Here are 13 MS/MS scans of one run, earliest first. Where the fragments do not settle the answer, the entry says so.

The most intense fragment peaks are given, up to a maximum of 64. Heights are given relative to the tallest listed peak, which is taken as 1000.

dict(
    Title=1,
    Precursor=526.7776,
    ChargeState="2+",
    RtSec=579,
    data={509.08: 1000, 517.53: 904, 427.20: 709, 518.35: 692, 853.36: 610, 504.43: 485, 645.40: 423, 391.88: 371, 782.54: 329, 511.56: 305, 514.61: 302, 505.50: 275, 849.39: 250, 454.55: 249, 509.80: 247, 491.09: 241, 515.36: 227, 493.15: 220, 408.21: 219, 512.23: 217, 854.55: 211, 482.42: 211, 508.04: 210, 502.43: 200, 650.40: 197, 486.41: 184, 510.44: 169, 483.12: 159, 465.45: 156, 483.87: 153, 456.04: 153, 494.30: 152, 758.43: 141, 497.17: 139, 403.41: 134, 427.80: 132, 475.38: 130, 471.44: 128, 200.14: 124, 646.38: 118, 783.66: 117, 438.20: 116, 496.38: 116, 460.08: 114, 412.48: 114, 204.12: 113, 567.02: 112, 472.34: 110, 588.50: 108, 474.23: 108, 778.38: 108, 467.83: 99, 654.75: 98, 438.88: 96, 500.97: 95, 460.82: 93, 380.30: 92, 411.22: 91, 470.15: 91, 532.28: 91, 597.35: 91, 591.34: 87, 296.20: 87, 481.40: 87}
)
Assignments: none
Suggested sequence: no peptide assigned

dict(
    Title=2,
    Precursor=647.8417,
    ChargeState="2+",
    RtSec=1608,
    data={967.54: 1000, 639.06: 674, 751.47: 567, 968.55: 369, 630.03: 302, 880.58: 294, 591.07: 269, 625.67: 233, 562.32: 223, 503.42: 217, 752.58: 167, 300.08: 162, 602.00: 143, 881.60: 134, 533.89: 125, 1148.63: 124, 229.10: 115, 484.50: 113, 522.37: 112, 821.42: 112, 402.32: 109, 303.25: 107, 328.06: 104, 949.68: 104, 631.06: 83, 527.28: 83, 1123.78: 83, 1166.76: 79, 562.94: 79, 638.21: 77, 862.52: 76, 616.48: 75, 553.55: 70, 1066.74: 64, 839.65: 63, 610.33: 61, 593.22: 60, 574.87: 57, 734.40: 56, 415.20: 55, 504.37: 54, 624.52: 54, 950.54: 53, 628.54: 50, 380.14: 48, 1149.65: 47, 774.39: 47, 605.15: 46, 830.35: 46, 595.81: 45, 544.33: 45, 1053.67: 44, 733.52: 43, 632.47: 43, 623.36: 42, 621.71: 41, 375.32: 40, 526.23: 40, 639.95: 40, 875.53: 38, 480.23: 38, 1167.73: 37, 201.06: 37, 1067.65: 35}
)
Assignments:
303.25  y2 +RK
402.32  y3 +V
503.42  y4 +T
751.47  y6 +TF
880.58  y7 +E
967.54  y8 +S
484.50  y8++
1066.74  y9 +V
533.89  y9++
1123.78  y10 +G
562.32  y10++
591.07  y11++ +G
229.10  b3 +[+57.0215]-GGG
328.06  b4 +V
415.20  b5 +S
544.33  b6 +E
1148.63  b11
632.47  y5-H2O
733.52  y6-H2O
734.40  y6-NH3
862.52  y7-H2O
526.23  b6-H2O
774.39  b8-H2O
875.53  b9-H2O
201.06  a3
639.06  p-H2O++
504.37  y4 M+1
752.58  y6 M+1
881.60  y7 M+1
968.55  y8 M+1
1067.65  y9 M+1
1149.65  b11 M+1
Suggested sequence: [+57.0215]-GGGVSETFTVRK 90%
Modified residues: carbamidomethylation on the N-terminus
Explained intensity: 68%
Bond coverage: 10 of 11

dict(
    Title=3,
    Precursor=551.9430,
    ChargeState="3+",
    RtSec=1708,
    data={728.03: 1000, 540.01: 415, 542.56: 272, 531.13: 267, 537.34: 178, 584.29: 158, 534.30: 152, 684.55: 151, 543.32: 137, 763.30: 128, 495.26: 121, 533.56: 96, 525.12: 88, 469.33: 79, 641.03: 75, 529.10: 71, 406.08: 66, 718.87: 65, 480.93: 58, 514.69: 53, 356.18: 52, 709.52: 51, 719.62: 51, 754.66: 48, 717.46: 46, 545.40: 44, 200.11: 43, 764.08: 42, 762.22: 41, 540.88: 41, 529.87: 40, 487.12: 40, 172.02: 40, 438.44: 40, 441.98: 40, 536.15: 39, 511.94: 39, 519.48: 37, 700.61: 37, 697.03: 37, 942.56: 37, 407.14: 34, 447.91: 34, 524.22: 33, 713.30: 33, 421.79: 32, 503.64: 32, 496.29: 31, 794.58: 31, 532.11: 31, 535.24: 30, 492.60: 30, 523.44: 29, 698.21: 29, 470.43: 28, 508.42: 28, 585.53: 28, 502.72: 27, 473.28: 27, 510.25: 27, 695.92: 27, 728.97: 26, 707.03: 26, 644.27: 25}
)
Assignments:
495.26  y4
709.52  y6 +TI
447.91  y8++ +NA
533.56  y10++ +GD
584.29  y11++ +T
641.03  y12++ +L
684.55  y13++ +S
728.03  y14++ +S
200.11  b2 +[+57.0215]-AA
487.12  b5 +SSL
525.12  y10-H2O++ or y10-NH3++
763.30  y15++ or y7-NH3
496.29  y4 M+1
Suggested sequence: [+57.0215]-AASSLTGDNATIPNHK 70% / something unlisted 30%

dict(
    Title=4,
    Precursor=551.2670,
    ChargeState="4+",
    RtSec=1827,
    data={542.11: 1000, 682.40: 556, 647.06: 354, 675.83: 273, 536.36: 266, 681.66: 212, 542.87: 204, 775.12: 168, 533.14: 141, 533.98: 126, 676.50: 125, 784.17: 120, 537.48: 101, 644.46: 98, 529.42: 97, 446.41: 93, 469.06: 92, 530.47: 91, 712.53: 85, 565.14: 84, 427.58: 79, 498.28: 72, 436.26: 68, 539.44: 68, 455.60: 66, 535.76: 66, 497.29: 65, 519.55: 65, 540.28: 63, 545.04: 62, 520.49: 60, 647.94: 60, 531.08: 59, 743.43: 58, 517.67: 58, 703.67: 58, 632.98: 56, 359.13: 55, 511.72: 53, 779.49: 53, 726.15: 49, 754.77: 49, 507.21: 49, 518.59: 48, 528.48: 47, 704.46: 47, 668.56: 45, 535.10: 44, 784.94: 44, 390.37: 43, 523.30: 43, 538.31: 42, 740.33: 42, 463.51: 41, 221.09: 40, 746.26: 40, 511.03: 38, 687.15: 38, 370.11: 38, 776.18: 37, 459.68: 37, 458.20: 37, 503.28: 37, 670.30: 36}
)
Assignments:
536.36  y5
779.49  y8 +SGV
647.06  y13++
682.40  y14++ +A
784.17  b16++
775.12  b16-H2O++
565.14  y12++ or b11++
537.48  y5 M+1
Suggested sequence: GTFKPYGSAYGHGVSGVNM[+15.9949]GAK isolated at M+1 95%
Modified residues: oxidation on M19
Explained intensity: 26%
Bond coverage: 5 of 21

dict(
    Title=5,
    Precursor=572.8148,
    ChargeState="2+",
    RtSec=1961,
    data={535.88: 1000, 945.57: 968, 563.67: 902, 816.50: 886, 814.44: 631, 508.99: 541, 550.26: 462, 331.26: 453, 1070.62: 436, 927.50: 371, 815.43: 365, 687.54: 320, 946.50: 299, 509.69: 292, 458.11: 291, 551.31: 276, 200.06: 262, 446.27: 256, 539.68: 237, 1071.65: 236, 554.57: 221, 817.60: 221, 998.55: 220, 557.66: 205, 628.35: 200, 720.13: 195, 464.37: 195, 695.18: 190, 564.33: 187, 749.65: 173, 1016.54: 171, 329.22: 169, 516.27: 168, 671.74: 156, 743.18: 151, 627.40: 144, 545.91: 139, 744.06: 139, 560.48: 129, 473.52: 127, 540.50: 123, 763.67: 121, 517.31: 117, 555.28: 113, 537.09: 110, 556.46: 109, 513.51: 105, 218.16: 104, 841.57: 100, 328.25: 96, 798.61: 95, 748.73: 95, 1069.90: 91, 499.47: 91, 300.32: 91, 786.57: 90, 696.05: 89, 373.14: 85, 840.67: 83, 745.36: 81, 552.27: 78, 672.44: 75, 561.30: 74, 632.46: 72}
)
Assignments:
218.16  y2 +AK
331.26  y3 +I
446.27  y4 +D
687.54  y6 +LK
816.50  y7 +E
945.57  y8 +E
473.52  y8++
1016.54  y9 +A
508.99  y9++
200.06  b2 +[+57.0215]-AA
329.22  b3 +E
458.11  b4 +E
814.44  b7 +LKD
927.50  b8 +I
998.55  b9 +A
464.37  b8++ or y8-H2O++
563.67  p-H2O++
815.43  b7 M+1
817.60  y7 M+1
946.50  y8 M+1
Suggested sequence: [+57.0215]-AAEELKDIAK 85% / something unlisted 15%
Modified residues: carbamidomethylation on the N-terminus
Explained intensity: 51%
Bond coverage: 8 of 9

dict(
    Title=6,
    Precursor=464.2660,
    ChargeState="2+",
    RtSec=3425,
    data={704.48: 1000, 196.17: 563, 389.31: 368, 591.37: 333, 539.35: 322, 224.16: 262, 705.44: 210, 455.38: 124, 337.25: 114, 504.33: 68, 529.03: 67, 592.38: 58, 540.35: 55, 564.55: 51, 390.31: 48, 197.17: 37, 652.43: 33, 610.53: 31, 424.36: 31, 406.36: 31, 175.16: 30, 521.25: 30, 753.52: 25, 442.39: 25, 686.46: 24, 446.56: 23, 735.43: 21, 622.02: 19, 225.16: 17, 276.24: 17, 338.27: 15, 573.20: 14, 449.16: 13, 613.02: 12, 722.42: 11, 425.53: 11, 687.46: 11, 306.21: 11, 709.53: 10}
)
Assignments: none
Suggested sequence: none found

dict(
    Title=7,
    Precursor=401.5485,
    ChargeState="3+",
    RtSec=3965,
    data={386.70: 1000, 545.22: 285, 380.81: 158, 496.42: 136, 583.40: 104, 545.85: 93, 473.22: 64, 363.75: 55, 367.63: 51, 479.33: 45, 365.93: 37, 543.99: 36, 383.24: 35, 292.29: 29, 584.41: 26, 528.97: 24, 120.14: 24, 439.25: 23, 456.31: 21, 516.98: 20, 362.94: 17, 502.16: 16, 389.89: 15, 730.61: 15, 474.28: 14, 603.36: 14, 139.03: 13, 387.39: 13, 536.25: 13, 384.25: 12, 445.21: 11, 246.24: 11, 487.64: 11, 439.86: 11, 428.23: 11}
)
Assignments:
383.24  y3 +HVK
583.40  y5 +SL
292.29  y5++
365.93  y6++ +F
439.25  y7++ +F
545.22  y9++ +PN
363.75  y9+++
473.22  b4
528.97  b9++
456.31  b4-NH3
496.42  y4 or y8++
120.14  imm. F
384.25  y3 M+1
474.28  b4 M+1
584.41  y5 M+1
Suggested sequence: [+57.0215]-GPNFFSLHVK 85% / something unlisted 15%
Modified residues: carbamidomethylation on the N-terminus
Explained intensity: 36%
Bond coverage: 6 of 9

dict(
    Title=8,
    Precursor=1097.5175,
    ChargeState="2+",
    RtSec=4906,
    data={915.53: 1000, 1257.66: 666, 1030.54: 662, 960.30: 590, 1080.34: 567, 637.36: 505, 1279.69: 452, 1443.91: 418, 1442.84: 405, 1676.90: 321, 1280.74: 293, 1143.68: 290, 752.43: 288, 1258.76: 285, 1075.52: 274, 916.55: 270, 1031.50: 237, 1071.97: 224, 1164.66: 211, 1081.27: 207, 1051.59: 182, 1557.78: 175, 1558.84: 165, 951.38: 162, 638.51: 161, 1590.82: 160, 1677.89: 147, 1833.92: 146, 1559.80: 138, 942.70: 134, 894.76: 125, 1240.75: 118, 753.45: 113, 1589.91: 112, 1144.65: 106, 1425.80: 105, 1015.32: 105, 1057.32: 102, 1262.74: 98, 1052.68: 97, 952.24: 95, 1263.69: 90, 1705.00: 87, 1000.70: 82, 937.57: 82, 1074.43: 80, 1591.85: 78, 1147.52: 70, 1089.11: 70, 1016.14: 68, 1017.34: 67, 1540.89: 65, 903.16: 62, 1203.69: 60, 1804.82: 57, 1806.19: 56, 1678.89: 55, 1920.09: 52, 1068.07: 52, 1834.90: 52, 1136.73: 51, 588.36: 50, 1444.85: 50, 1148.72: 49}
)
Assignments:
637.36  y5
915.53  y7 +YD
1030.54  y8 +D
1143.68  y9 +L
1257.66  y10 +N
1442.84  y11 +K[+57.0215]
1589.91  y12 +F
1676.90  y13 +S
1804.82  y14 +Q
903.16  y14++
960.30  y15++ +N
937.57  b7
1051.59  b8 +N
1164.66  b9 +L
1279.69  b10 +D
1557.78  b12 +YD
1833.92  b14 +FE
588.36  b5-NH3
1147.52  b9-NH3
1262.74  b10-NH3
1540.89  b12-NH3
1136.73  a9
752.43  b6 or y6
1425.80  y11-NH3 or b11-NH3
638.51  y5 M+1
916.55  y7 M+1
1031.50  y8 M+1
1052.68  b8 M+1
1144.65  y9 M+1
1148.72  b9-NH3 M+1
1258.76  y10 M+1
1263.69  b10-NH3 M+1
1280.74  b10 M+1
1443.91  y11 M+1
1558.84  b12 M+1
1677.89  y13 M+1
1834.90  b14 M+1
Suggested sequence: FQNQSFK[+57.0215]NLDYDFESVR 75% / something unlisted 25%

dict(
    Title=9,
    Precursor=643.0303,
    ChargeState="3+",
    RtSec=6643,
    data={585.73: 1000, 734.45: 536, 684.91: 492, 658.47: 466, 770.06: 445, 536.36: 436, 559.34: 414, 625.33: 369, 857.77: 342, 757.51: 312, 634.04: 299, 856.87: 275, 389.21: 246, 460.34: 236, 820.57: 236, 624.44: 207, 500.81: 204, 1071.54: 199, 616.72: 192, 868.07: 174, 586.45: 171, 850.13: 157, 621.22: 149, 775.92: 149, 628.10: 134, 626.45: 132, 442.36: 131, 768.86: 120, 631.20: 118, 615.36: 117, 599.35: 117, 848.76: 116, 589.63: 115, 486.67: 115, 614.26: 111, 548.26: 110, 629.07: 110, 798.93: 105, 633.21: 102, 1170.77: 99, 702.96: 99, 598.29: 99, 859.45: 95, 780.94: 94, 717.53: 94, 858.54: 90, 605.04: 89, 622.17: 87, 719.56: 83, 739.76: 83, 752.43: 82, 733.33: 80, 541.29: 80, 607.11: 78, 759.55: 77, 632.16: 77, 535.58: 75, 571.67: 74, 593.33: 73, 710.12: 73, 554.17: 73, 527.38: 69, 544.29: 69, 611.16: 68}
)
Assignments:
389.21  y3 +TIR
460.34  y4 +A
559.34  y5 +V
658.47  y6 +V
757.51  y7 +V
548.26  y11++
717.53  b6
500.81  b9++ +DPA
1071.54  b10 +A
536.36  b10++
585.73  b11++ +V
684.91  b13++ +VV
734.45  b14++ +V
770.06  b15++ +A
820.57  b16++ +T
541.29  y5-H2O
527.38  b10-H2O++
868.07  b17-H2O++
442.36  b3 or y4-H2O
Suggested sequence: [+57.0215]-VREAGFDPAAVVVVATIR 50% / VREAGFD[+57.0215]PAAVVVVATIR 5% / something unlisted 45%

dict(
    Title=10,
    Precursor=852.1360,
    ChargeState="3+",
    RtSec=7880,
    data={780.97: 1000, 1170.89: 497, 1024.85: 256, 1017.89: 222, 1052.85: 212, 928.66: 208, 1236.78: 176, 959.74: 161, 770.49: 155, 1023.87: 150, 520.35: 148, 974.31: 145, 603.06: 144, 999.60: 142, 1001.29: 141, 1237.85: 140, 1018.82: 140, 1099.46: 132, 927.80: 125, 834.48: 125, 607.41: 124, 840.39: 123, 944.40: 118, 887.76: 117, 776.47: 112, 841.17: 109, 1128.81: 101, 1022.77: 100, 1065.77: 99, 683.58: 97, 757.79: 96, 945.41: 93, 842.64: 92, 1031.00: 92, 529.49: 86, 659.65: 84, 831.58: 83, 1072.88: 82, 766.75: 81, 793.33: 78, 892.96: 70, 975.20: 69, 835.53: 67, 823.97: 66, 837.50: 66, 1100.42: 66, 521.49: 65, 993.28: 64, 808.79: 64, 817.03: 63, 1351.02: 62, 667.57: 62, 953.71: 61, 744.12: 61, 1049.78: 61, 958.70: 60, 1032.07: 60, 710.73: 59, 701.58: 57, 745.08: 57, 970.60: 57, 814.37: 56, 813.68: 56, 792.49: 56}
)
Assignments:
520.35  y4
667.57  y5 +F
1022.77  y8 +NQI
1236.78  y10 +TL
744.12  y12++ +HI
792.49  y13++ +P
974.31  y16++ +YVT
1031.00  y17++ +L
1099.46  y18++ +H
813.68  y20+++ +IQ
607.41  b5
770.49  b6 +Y
970.60  b8 +VT
603.06  b10++ +PH
659.65  b11++ +I
766.75  b13++ +TL
887.76  b15++ +NQ
944.40  b16++ +I
1017.89  b17++ +F
521.49  y4 M+1
1237.85  y10 M+1
Suggested sequence: DIQHLYVTPHITLNQIFPYLK isolated at M+1 70% / DIQHLYVTPHITLN[+0.9840]QIFPYLK 25%

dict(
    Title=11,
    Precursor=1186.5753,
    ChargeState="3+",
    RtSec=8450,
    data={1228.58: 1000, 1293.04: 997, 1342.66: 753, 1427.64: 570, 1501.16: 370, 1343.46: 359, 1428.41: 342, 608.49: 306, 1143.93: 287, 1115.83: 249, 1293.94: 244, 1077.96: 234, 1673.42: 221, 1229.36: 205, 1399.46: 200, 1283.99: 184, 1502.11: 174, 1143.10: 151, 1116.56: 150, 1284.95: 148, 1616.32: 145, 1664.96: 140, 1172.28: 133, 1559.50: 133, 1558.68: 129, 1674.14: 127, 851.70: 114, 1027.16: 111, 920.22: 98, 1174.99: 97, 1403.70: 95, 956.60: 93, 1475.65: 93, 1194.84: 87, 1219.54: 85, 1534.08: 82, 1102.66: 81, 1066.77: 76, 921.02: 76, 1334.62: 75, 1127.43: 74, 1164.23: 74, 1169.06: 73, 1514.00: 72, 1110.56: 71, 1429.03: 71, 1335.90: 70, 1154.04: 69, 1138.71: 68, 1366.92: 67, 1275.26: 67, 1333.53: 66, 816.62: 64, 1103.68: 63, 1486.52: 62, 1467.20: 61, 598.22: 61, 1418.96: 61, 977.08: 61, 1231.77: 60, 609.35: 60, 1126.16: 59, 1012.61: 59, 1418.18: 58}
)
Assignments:
608.49  y5
598.22  y10++
816.62  y14++
977.08  y17++ +IHA
1143.93  y20++ +MTT
1228.58  y22++ +GL
1293.04  y23++ +E
1342.66  y24++ +V
1399.46  y25++ +L
1427.64  y26++ +G
1501.16  y27++ +F
1558.68  y28++ +D
1616.32  y29++ +D
1673.42  y30++ +N
1102.66  b10
1403.70  b13 +GLM
1418.18  b26++
1475.65  b27++ +D
1219.54  y22-H2O++
956.60  b9-NH3
1077.96  y19++ or y29+++
1115.83  b21-H2O++ or y30+++
609.35  y5 M+1
1103.68  b10 M+1
Suggested sequence: VLNDDFGLVEGLMTTIHAYTGDQ[+0.9840]NTQDAPHRK 35% / VLNDDFGLVEGLMTTIHAYTGDQN[+0.9840]TQDAPHRK 30% / VLNDDFGLVEGLMTTIHAYTGDQNTQ[+0.9840]DAPHRK 30%

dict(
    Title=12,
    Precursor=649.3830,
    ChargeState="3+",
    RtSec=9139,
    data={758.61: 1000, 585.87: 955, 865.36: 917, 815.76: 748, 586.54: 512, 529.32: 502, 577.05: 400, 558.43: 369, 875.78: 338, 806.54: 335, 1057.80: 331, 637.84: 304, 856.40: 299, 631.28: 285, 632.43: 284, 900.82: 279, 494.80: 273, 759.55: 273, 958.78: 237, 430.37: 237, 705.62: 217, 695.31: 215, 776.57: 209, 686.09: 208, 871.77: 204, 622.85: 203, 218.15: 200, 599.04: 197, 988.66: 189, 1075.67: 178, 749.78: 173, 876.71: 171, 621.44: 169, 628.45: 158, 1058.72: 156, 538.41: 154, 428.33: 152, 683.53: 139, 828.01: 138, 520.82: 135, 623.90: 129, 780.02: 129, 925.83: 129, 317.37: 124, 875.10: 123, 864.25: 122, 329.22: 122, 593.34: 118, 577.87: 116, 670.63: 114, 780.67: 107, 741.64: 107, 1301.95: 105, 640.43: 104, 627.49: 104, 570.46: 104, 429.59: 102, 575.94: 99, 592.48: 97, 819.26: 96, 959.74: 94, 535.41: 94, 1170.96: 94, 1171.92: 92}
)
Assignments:
218.15  y2 +AK
317.37  y3 +V
430.37  y4 +I
558.43  y5 +Q
758.61  y7 +LS
871.77  y8 +I
958.78  y9 +S
1170.96  y11 +VL
621.44  y12++ +A
592.48  b5
705.62  b6 +I
776.57  b7 +A
875.78  b8 +V
988.66  b9 +L
494.80  b9++
1075.67  b10 +S
538.41  b10++
1301.95  b12 +IL
695.31  b13++ +S
815.76  b15++ +QI
865.36  b16++ +V
627.49  y6-H2O
628.45  y6-NH3
741.64  y7-NH3
529.32  b10-H2O++
686.09  b13-H2O++
806.54  b15-H2O++
856.40  b16-H2O++
585.87  y11++ or b11-H2O++
900.82  b17++ or y17-H2O++
759.55  y7 M+1
876.71  b8 M+1
959.74  y9 M+1
Suggested sequence: [+57.0215]-AYTAQIAVLSILSQIVAK 55% / something unlisted 45%

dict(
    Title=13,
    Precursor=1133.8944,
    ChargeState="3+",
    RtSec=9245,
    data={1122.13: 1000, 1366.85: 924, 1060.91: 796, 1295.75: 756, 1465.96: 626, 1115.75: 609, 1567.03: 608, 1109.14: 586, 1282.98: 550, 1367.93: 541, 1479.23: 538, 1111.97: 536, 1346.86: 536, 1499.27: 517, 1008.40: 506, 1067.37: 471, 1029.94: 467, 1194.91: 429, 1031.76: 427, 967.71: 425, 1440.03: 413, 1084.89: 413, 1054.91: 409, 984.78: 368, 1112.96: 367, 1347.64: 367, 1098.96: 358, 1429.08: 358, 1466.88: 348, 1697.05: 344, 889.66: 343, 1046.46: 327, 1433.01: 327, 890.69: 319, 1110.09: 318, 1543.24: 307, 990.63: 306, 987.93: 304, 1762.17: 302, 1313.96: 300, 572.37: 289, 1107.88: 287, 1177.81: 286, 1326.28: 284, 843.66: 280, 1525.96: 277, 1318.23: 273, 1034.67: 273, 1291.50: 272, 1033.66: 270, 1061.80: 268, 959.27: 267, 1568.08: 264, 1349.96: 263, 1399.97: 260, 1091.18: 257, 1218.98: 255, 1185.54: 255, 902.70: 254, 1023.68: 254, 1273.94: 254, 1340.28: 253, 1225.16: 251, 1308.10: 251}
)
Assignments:
902.70  y8
1031.76  y9 +E
1194.91  y10 +Y
1295.75  y11 +T
1366.85  y12 +A
1465.96  y13 +V
1567.03  y14 +T
1054.91  y19++
1225.16  y22++ +DII
1282.98  y23++ +D
1346.86  y24++ +K
1479.23  y26++ +TY
1067.37  y28+++ +LE
1525.96  b13
967.71  b17++
1313.96  b23++
1177.81  y10-NH3
843.66  y15-H2O++
1340.28  b24-H2O++
1273.94  y23-H2O++ or b11-H2O
1367.93  y12 M+1
1466.88  y13 M+1
1568.08  y14 M+1
Suggested sequence: EALETYKDDIIFSIGHTVATYEEAVEAVER isolated at M+1 99%
Modified residues: none
Explained intensity: 40%
Bond coverage: 15 of 29

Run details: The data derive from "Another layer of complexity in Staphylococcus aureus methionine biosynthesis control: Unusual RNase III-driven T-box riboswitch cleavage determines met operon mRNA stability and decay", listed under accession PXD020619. Sample: Staphylococcus aureus subsp. aureus str. Newman. Recorded for this sample: strain: Newman; material: cells; medium: chemically defined medium without methionine; treatment: methionine addition after methionine deprivation; dose: 10 mM methionine; time: 60 min after methionine addition; method: Orbitrap Elite, label-free. Digestion was done with trypsin. Frag. method: CID. Low-resolution MS/MS; allow 0.5 m/z on fragment masses.